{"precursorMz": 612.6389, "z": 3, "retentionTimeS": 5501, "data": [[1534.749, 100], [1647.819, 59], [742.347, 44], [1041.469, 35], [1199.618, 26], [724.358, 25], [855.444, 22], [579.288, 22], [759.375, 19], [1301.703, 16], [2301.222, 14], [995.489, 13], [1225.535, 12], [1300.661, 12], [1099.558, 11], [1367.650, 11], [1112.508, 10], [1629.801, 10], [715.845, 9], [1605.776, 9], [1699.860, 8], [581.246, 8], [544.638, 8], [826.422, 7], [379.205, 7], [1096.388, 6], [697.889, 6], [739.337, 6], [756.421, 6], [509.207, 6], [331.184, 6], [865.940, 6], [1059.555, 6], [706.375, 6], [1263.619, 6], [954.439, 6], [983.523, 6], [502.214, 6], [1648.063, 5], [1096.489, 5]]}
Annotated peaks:
379.21,y3
579.29,y5
715.85,y12-NH3²⁺
724.36,y12²⁺
742.35,y6
759.38,y13-NH3²⁺
855.44,y7
865.94,y15-H2O²⁺
983.52,y8
1199.62,y10
1300.66,y11
1534.75,y13
1629.80,y14-H2O
1647.82,y14
Possible identities:
  STLSFTTDKLYAEFGR 99%
Error: -8.3 ppm; Share of listed intensity explained: 61%; Backbone bonds with an ion: 10 of 15; Protein match: Transmembrane protease serine 11E (TMPRSS11E, Q9UL52); Position in protein: 55-70; Taxon: Homo sapiens; Precursor neutral mass: 1834.895 Da

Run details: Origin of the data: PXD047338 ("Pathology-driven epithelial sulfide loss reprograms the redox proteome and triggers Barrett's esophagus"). The sample derives from Homo sapiens. The sample: material: esophageal biopsy. Proteolysis: trypsin. Instrument | timsTOF Pro 2.